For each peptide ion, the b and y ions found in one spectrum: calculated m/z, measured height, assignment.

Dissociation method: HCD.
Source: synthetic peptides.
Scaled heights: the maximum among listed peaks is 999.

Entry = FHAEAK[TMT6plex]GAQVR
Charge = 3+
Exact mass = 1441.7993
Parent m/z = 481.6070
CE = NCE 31
      m/z         I Annotation
-----------------------------
  579.843       999      y9++
  285.135       300        b2
  544.325       230      y8++
  479.803       100      y7++
  356.172        50        b3
  175.119        40        y1
  444.285        30      y6++
  648.373        30     y10++
  530.305        20        y5
  585.317        10      b9++

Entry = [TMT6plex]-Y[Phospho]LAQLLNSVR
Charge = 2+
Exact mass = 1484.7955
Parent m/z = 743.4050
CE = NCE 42
      m/z         I Annotation
-----------------------------
  175.119       999        y1
  785.380       879        b4
  473.200       679        b1
  657.321       480        b3
  898.464       400        b5
  586.284       380        b2
  361.219       210        y3
  475.262       210        y4
  588.346       190        y5
  900.526       190        y8
 1013.610       190        y9
  274.187       170        y2
  701.430       160        y6
  829.489       120        y7
 1011.548        90        b6
 1125.591        50        b7

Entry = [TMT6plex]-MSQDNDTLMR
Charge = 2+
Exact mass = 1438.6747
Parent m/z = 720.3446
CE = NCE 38
      m/z         I Annotation
-----------------------------
  520.291       999        y4
  175.119       689        y1
  920.398       480        b6
  749.361       450        y6
  691.328       430        b4
  361.211       380        b1
 1021.446       220        b7
 1079.479       210        y9
  448.243       170        b2
  576.301       170        b3
  306.159       100        y2
  419.243        90        y3
  805.371        90        b5
 1134.530        90        b8
  864.388        70        y7
  635.318        50        y5
  992.447        40        y8

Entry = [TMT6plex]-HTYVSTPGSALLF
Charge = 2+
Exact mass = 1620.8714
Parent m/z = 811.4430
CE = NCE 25
      m/z         I Annotation
-----------------------------
  672.361       999     b11++
  615.819       908     b10++
  918.488       409        b6
  728.904       238     b12++
  580.301       193      b9++
  704.398       182        y7
  279.170       148        y2
  730.409       125        b4
 1230.632        91       b10
 1343.716        91       b11
  536.785        68      b8++
  817.441        68        b5
  631.340        45        b3
  459.748        34      b6++
  805.445        23        y8
 1159.594        23        b9
  166.086        11        y1
  367.229        11        b1
  392.254        11        y3
 1072.562        11        b8

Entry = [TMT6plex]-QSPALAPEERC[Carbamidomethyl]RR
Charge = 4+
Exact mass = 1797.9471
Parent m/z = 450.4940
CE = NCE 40
      m/z         I Annotation
-----------------------------
  445.261       999        b2
  613.351       529        b4
  358.229       509        b1
  175.119       460        y1
  501.749        90      y7++
  726.435        60        b5
  334.835        50     y7+++
  388.701        50      y5++
  537.267        40      y8++
  324.180        30      y4++
  542.314        30        b3
  481.249        20    y12+++
  593.809        20      y9++
  491.251        10        y3

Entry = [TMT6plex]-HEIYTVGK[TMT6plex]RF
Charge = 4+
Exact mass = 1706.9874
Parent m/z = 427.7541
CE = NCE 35
      m/z         I Annotation
-----------------------------
  550.327       999      y7++
  496.272       959        b2
  367.229       869        b1
  468.795       789      y6++
  248.639       270      b2++
  418.271       250      y5++
  609.356       170        b3
  184.118       150      b1++
  368.737       130      y4++
  606.869       130      y8++
  305.182        50      b3++
  671.390        40      y9++
  166.086        30        y1
  736.467        20        y4
  322.187        10        y2
  772.419        10        b4

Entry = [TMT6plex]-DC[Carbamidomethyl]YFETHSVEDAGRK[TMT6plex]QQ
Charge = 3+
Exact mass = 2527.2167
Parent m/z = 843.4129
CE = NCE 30
      m/z         I Annotation
-----------------------------
  458.780       999      y6++
  792.918       270     y12++
  345.197       220        b1
  516.293       170      y7++
  635.274       170      b8++
  944.402       170        b5
 1092.521       150     y16++
 1045.450       140        b6
  916.553       120        y6
 1612.679       120       b11
  668.291       100        b3
  742.394       100     y11++
  930.974       100     y14++
  815.360        80        b4
  147.076        70        y1
  806.843        70     b11++
  857.440        70     y13++
  632.393        60        y3
 1012.505        60     y15++
 1160.622        60        y8
  505.228        50        b2
  749.330        50     b10++
  948.923        50     b14++
 1182.509        50        b7
 1346.723        50       y10
  394.751        40      y4++
  591.758        40      b7++
  673.865        40     y10++
 1031.579        40        y7
 1259.691        40        y9

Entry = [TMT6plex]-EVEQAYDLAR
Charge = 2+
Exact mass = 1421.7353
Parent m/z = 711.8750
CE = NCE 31
      m/z         I Annotation
-----------------------------
 1064.537       999        y9
  359.240       460        y3
  175.119       260        y1
  786.419       260        b5
  587.324       200        b3
  715.382       200        b4
 1248.631       150        b9
  836.426       140        y7
  965.469       140        y8
 1177.594       140        b8
  458.281       130        b2
  949.483       100        b6
  708.367        70        y6
  474.267        40        y4
  637.330        40        y5
  246.156        30        y2

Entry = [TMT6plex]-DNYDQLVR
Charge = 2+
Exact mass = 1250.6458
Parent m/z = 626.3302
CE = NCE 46
      m/z         I Annotation
-----------------------------
  737.330       999        b4
  175.119       709        y1
  515.330       569        y4
  459.240       529        b2
  345.197       320        b1
  865.389       290        b5
  622.303       280        b3
  907.463       160        y7
  274.187       110        y2
  387.271        80        y3
  630.357        50        y5
  793.420        30        y6
  978.473        20        b6

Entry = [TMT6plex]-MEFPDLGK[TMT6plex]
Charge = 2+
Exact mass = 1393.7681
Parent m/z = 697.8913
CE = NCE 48
      m/z         I Annotation
-----------------------------
  490.253       999        b2
  361.211       799        b1
  546.381       340        y3
  433.297       330        y2
  376.276       240        y1
  758.461       200        y5
  849.401       170        b5
  637.322       150        b3
  661.408        70        y4
  905.529        40        y6
  734.374        10        b4

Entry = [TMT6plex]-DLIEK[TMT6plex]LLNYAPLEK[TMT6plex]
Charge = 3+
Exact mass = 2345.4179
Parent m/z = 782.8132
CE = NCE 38
      m/z         I Annotation
-----------------------------
  715.455       999        y4
  345.197       889        b1
  699.442       809      b8++
  376.276       789        y1
  529.337       679      b5++
  585.879       559      b6++
  458.281       430        b2
  505.318       370        y2
  642.421       350      b7++
  780.974       290      b9++
  571.365       270        b3
  700.408       250        b4
  786.492       250        y5
  816.492       220     b10++
  618.402       150        y3
  358.231       120      y4++
  949.556       100        y6
 1063.599        80        y7
 1057.666        50        b5
  824.016        30     y10++
  888.537        30     y11++
 1001.621        30     y13++
  393.750        20      y5++
  945.079        20     y12++
  865.019        10     b11++
  921.561        10     b12++
  986.082        10     b13++

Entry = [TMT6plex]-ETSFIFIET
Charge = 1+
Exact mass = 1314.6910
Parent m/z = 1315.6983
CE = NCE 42
      m/z         I Annotation
-----------------------------
  547.292       999        b3
  694.361       699        b4
  359.213       450        b1
  460.260       430        b2
  807.445       200        b5
  954.513        40        b6
  622.345        30        y5

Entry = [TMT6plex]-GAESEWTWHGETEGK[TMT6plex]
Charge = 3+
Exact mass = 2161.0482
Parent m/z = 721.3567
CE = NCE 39
      m/z         I Annotation
-----------------------------
  849.452       999        y6
  703.346       709        b5
  990.473       500        b7
  433.297       390        y2
  663.387       340        y4
  889.425       340        b6
  493.759       330      y7++
  986.510       220        y7
  562.340       190        y3
  487.271       180        b3
  792.430       160        y5
  376.276       130        y1
  574.303       130        b4
 1176.552       130        b8
  685.820        70     b10++
  358.229        50        b2
 1172.590        50        y8
  287.192        40        b1
  657.309        40      b9++
  750.341        40     b11++
  865.386        20     b13++
  637.322        10      y9++